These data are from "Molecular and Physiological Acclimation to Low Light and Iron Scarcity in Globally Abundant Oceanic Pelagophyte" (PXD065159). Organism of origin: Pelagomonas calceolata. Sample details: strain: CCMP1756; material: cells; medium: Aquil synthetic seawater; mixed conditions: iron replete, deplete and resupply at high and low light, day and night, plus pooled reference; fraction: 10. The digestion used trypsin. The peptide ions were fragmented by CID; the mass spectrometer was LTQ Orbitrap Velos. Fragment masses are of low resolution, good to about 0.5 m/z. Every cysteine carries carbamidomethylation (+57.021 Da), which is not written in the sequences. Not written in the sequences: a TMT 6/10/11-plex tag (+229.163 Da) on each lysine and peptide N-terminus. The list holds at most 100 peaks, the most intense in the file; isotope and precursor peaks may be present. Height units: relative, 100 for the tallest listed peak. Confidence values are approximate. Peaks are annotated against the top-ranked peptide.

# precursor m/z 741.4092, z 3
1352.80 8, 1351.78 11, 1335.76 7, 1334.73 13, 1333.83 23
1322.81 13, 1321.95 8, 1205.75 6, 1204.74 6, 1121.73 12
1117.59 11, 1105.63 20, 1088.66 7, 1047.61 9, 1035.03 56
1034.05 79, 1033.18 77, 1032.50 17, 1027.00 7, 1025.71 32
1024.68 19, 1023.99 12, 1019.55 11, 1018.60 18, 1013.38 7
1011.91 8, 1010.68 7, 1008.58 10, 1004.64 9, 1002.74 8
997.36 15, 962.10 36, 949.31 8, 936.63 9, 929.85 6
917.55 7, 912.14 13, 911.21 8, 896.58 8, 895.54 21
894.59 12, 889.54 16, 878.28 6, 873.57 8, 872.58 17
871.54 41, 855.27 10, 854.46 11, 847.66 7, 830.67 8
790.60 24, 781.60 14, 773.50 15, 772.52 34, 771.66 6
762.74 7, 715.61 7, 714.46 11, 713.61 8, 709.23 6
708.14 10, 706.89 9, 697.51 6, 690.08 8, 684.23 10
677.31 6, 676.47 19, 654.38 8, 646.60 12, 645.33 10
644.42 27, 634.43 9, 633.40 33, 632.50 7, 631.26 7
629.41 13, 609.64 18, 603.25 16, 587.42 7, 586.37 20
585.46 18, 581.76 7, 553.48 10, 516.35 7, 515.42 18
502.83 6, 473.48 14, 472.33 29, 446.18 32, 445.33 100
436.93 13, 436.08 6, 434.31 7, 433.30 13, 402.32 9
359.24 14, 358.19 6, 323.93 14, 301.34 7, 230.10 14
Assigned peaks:
m/z 301.34: b1
m/z 323.93: y3^2+
m/z 402.32: b2
m/z 445.33: y5^2+
m/z 502.83: y6^2+
m/z 515.42: b3
m/z 516.35: b3 iso1
m/z 553.48: y7^2+
m/z 629.41: y3-NH3
m/z 644.42: b4
m/z 645.33: b4 iso1
m/z 646.60: y3
m/z 676.47: y9^2+
m/z 772.52: b5
m/z 773.50: b5 iso1
m/z 854.46: y12^2+ or b6-NH3
m/z 871.54: b6
m/z 872.58: b6 iso1
m/z 889.54: y5
m/z 911.21: y13^2+
m/z 1004.64: y6
m/z 1018.60: b7
m/z 1019.55: b7 iso1
m/z 1024.68: b14^2+
m/z 1105.63: y7
m/z 1117.59: b8
m/z 1204.74: y8
m/z 1333.83: b10
m/z 1334.73: b10 iso1
m/z 1351.78: y9
m/z 1352.80: y9 iso1
ID: ATLEQVFVTDNENKR
Probability correct: 0.99
Other candidates: none found
Elemental formula: C91[13C]8H162N24[15N]2O31
Monoisotopic mass: 2221.2108 Da
Precursor mass error: -2.3 ppm
Matched intensity: 35%
Bond coverage: 12 of 14
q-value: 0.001